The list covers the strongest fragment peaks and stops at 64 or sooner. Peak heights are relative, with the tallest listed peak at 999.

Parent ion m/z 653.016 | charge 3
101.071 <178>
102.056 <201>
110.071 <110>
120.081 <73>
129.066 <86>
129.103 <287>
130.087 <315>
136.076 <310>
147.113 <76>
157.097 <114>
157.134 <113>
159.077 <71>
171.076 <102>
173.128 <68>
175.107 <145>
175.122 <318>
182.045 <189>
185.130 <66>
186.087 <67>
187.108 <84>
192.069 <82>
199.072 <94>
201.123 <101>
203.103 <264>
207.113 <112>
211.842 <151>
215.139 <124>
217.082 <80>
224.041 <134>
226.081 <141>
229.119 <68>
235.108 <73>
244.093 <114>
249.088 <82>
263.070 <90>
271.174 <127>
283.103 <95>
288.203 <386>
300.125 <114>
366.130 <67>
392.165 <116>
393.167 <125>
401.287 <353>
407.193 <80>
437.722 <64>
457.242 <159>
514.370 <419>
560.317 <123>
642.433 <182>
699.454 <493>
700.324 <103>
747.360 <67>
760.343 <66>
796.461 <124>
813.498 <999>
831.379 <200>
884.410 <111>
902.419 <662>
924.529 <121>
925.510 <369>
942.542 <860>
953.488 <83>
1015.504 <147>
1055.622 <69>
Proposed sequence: TTDQKGEAAIENGQLILR - firm
Modified residues: none
Chemical formula: C82H141N25O30
Matched intensity: 64%
Backbone bonds with an ion: 12 of 17
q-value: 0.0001
Protein: Putative dipeptidase YtjP (ytjP, O34944)
Measured neutral mass: 1956.026 Da
Assigned peaks: 175.122 y1, 288.203 y2, 401.287 y3, 514.370 y4, 642.433 y5, 699.454 y6, 813.498 y7, 942.542 y8, 1055.622 y9, 203.103 b2, 760.343 b7, 831.379 b8, 902.419 b9, 1015.504 b10, 271.174 y2-NH3, 796.461 y7-NH3, 924.529 y8-H2O, 925.510 y8-NH3, 407.193 b8-H2O^2, 884.410 b9-H2O, 175.107 a2, 157.134 internal-AI-CO, 185.130 internal-AI, 186.087 internal-GQ, 199.072 internal-TD-H2O, 217.082 internal-TD, 244.093 internal-DQ, 101.071 imm Q, 102.056 imm E

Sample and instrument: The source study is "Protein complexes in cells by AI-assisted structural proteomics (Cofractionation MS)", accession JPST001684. Sample source (organism): Bacillus subtilis subsp. subtilis str. 168. The sample: strain: 168. Digest: trypsin. Instrument for these spectra: Q Exactive.